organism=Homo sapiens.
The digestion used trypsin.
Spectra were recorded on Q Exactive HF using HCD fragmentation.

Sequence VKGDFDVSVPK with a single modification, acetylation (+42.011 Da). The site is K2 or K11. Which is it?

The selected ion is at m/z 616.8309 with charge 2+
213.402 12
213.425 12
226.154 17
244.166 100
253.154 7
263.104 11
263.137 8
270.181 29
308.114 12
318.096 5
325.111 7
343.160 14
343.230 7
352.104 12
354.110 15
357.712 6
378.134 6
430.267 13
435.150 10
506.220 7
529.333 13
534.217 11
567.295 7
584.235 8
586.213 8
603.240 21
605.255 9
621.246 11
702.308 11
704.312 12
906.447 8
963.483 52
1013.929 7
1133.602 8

Agreement with y2 at 244.166, b2 at 270.181 and y9 at 963.483 is found for K2 but not for K11. The modified site is K2, giving VK[Acetyl]GDFDVSVPK.

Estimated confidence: very high, 99%
Assignments: y2-H2O 226.15, y2 244.17, b2-NH3 253.15, internal DF 263.10, b2 270.18, internal K[Acetyl]GD 343.16, y3 343.23, y4 430.27, internal GDFD 435.15, y5 529.33, y10++ 567.30, b6 704.31, y8 906.45, y9 963.48, y10 1133.60